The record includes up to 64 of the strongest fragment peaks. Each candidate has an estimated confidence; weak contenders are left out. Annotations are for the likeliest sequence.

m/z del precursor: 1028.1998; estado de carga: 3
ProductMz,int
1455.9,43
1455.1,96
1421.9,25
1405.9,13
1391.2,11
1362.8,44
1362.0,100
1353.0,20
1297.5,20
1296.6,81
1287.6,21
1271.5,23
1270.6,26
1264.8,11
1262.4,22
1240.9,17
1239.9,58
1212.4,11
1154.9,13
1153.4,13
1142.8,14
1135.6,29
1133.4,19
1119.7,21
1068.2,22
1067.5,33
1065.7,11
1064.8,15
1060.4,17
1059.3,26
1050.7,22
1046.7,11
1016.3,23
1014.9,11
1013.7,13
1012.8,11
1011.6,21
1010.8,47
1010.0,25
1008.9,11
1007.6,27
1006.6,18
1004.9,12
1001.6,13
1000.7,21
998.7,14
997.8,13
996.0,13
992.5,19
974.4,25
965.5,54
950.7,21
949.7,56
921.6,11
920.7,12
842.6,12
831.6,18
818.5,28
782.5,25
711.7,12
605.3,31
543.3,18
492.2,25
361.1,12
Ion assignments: 361.1 y3 | 492.2 y4 | 605.3 y5 | 818.5 y7 | 965.5 y8 | 1135.6 y10 | 1067.5 y20++ | 1270.6 y24++ | 543.3 b5 | 949.7 b9 | 1050.7 b10 | 831.6 b16++ | 1010.0 b20++ | 1133.4 b22++ | 1239.9 b24++ | 1296.6 b25++ | 1362.0 b26++ | 1455.1 b28++ | 1421.9 y13 or a14 | 950.7 b9 M+1
Candidate peptides:
1) KDLGEPPLVTPSSQIVGTQAVM[+15.9949]NVLMGER (prob. 90%)
Modified residues: oxidation on M22
Theoretical neutral mass: 3081.5839 Da
Mass error: -2.0 ppm
Matched intensity: 49%
Bonds covered: 12 of 28
Protein: Oxaloacetate decarboxylase, alpha subunit (SAMN02745229_02299, A0A1M5ZJA4)
Location: 337-365
Measured neutral mass: 3081.578 Da

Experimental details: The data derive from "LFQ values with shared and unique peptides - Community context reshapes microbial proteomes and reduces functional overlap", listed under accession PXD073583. Recorded for this sample: medium: YCFA medium. Protease used: trypsin. Peptides were fragmented with CID. Low-resolution MS/MS; allow 0.5 m/z on fragment masses.